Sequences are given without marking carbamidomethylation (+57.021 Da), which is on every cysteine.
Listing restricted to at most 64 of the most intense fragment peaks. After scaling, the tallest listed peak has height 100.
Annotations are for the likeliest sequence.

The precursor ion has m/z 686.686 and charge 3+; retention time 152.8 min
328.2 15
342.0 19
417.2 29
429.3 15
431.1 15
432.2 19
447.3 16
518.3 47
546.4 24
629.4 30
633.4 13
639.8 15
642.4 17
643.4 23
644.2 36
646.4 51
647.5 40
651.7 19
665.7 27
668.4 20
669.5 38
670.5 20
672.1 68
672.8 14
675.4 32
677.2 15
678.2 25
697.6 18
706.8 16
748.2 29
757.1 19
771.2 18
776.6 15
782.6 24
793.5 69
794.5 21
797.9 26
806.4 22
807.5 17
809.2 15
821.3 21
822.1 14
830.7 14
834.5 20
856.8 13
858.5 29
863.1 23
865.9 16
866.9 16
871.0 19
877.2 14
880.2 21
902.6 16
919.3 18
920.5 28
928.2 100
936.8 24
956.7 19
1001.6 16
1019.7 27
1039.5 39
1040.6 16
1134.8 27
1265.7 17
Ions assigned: y4 417.2 | b4-H2O 429.3 | b4 447.3 | y5 518.3 | b5 546.4 | b6-H2O or y6-NH3 629.4 | b11 2+ 633.4 | y6 646.4 | b12 2+ or y12 2+ 706.8 | y13 2+ 757.1 | b13 2+ 771.2 | y7 793.5 | y7 isotope 794.5 | y14 2+ 806.4 | y15 2+ 880.2 | b8 920.5 | b16 2+ 928.2 | y16 2+ 936.8 | b17 2+ 956.7 | b9-H2O 1001.6 | b9 1019.7 | y9 1039.5 | y9 isotope 1040.6 | b10 1134.8 | b11 1265.7
Best candidate: VSLFVTCLVDMFQTNVGK, 99%
Matched intensity: 46% | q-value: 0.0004 | Protein match: Lactate utilization protein A (lutA, O07020) | Protein's organism: Bacillus subtilis | Neutral mass: 2057.036 Da

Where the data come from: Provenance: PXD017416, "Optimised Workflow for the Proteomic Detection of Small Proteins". The sample comes from Bacillus subtilis subsp. subtilis str. 168. Experimental condition: strain: 168 trp+; material: cells; extract: Lys-C digest; method: LTQ Orbitrap Elite, CID. The spectra were recorded with CID fragmentation. Fragments were measured at unit resolution, so match them within 0.5 m/z.